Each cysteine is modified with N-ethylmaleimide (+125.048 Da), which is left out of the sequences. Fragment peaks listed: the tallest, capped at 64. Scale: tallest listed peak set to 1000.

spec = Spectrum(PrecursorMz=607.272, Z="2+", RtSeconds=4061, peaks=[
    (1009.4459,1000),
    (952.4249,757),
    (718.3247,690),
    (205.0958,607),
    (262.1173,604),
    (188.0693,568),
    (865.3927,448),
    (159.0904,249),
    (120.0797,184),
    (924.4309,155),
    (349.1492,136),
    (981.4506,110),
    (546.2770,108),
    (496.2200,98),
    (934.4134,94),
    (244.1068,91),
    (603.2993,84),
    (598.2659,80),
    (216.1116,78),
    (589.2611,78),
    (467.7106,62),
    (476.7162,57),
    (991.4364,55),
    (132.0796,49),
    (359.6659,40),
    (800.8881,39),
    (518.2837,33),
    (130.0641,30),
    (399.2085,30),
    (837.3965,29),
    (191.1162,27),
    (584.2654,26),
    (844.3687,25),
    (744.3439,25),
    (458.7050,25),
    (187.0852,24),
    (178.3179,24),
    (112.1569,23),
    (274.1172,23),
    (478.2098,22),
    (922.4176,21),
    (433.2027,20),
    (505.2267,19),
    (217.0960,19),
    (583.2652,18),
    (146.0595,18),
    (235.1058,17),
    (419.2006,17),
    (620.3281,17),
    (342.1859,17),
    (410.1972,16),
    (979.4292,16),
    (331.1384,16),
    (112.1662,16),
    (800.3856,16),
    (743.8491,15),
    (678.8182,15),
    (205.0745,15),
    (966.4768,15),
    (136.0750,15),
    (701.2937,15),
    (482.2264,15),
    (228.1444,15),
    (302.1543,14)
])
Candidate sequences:
#1 RAGGGFGDFSGW - 99%
Modified residues: none
Molecular formula: C55H72N16O16
Calculated monoisotopic mass: 1212.5312 Da
Explained intensity: 82%
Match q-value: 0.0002
Observed mass: 1212.529 Da
Residues the ladder does not order: R1-A2
Peaks accounted for: {"205.0958": "y1", "262.1173": "y2", "349.1492": "y3", "496.2200": "y4", "228.1444": "b2", "342.1859": "b4", "399.2085": "b5", "546.2770": "b6", "603.2993": "b7", "302.1543": "b7²⁺", "718.3247": "b8", "359.6659": "b8²⁺", "865.3927": "b9", "433.2027": "b9²⁺", "952.4249": "b10", "476.7162": "b10²⁺", "1009.4459": "b11", "505.2267": "b11²⁺", "187.0852": "y1-H2O", "244.1068": "y2-H2O", "331.1384": "y3-H2O", "478.2098": "y4-H2O", "701.2937": "b8-NH3", "934.4134": "b10-H2O", "467.7106": "b10-H2O²⁺", "991.4364": "b11-H2O", "518.2837": "a6", "837.3965": "a9", "924.4309": "a10", "981.4506": "a11", "598.2659": "p-H2O²⁺", "217.0960": "internal FS-H2O", "235.1058": "internal FS", "120.0797": "imm F", "159.0904": "imm W"}

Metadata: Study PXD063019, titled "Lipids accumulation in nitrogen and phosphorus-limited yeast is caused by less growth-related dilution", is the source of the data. Species in the dataset: Yarrowia lipolytica and Rhodotorula toruloides. Sample conditions: strain: IFO0880; material: cells; method: label-free data-dependent acquisition, Orbitrap Fusion Lumos. Protein cleavage by trypsin. Fragment ions were generated by HCD.